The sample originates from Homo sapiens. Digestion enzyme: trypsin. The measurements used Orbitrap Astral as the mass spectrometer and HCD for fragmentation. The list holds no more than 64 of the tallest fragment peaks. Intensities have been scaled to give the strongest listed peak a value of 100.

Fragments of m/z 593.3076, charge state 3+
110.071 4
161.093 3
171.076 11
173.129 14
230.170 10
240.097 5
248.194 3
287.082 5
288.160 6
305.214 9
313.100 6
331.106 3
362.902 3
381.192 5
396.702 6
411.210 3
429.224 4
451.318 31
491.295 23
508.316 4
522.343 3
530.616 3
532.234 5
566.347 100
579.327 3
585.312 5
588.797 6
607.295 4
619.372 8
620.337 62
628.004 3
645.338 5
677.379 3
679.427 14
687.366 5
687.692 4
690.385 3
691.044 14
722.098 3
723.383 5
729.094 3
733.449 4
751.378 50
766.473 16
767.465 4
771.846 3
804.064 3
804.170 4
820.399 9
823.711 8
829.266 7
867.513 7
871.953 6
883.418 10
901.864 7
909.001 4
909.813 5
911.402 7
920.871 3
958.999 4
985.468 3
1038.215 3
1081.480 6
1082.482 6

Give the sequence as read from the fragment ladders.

The precursor's neutral mass is 1776.901 Da, given m/z 593.3076 and charge 3+.

With water plus a proton (19.018) as the starting point, the y ladder from the C-terminus reads:
y1 451.318: +432.300 = K(+304.21)
y2 566.347: +115.029 = D
y3 679.427: +113.080 = L/I
y5 867.513: +188.086 = a gap consistent with S + T
Going from the last y ion to the whole peptide (MH+): 910.40 = an unread stretch

b-ion series, N-terminus onward, starting at 1.007 (a proton):
b1 491.295: +490.288 = W with the terminal +304.21
b2 620.337: +129.042 = E
b3 751.378: +131.041 = M
b4 911.402: +160.024 = C(+57.02)

Result: [TMTpro]-WEMC[Carbamidomethyl]<188.086>LDK[TMTpro], incomplete where a mass is shown. L stands for leucine or isoleucine, which have the same mass.

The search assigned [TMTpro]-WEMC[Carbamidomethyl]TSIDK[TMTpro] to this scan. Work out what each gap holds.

188.086 = TS (calculated 188.080)
Calculated mass 1776.904 Da; observed 1776.901 Da.

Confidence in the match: 0.99
Fragment annotation: 305.214: cleaved tag, 451.318: y1, 491.295: b1, 566.347: y2, 620.337: b2, 679.427: y3, 723.383: a3, 751.378: b3, 867.513: y5, 883.418: a4, 911.402: b4, 1081.480: b6-H2O, 1082.482: b6-H2O isotope